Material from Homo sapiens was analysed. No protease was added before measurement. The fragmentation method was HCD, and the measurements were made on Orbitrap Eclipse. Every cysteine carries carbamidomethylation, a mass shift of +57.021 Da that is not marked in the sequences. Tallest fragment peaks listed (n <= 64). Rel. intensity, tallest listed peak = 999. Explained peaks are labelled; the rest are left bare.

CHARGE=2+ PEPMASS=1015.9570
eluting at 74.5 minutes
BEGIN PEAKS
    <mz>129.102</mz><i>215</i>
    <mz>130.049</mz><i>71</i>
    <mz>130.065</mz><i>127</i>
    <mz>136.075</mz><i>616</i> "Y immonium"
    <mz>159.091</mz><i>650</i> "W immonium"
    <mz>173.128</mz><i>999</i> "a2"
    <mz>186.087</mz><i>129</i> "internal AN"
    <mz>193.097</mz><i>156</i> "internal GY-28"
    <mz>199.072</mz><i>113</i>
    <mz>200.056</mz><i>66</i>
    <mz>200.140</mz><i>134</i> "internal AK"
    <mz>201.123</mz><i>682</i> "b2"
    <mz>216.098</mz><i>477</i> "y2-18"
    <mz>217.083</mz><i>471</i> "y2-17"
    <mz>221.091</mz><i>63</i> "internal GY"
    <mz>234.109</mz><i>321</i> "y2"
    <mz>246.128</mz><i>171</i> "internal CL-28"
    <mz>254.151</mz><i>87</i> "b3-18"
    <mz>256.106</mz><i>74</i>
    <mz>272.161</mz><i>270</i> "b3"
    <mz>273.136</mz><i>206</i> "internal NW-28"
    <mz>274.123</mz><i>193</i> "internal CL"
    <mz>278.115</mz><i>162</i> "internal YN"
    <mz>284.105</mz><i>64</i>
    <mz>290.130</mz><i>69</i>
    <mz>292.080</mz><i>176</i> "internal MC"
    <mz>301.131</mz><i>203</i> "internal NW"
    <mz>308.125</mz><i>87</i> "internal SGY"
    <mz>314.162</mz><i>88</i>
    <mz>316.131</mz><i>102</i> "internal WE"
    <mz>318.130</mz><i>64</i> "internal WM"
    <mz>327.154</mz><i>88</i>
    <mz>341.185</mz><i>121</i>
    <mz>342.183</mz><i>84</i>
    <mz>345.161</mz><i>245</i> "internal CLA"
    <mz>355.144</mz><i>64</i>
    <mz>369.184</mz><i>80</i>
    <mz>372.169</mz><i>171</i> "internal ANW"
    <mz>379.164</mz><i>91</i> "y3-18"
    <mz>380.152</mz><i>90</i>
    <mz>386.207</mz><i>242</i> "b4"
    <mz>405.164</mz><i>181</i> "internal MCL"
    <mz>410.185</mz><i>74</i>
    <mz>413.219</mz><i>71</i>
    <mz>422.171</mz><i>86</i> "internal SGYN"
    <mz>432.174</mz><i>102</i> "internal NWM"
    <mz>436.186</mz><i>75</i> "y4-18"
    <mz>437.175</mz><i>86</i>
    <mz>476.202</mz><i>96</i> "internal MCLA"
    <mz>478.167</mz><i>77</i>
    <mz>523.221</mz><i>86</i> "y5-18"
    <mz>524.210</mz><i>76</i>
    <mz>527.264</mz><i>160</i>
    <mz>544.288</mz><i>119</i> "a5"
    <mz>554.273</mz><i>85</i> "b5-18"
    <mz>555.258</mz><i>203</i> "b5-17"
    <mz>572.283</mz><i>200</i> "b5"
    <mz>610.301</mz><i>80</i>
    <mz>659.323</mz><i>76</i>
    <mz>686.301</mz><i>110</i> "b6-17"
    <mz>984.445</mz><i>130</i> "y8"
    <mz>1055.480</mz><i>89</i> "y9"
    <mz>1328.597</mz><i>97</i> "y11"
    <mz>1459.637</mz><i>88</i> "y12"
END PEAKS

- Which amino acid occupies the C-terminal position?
  T, that is, threonine.

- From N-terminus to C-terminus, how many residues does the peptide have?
  17 residues in total.

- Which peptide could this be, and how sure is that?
  SLANWMCLAKWESGYNT (99%)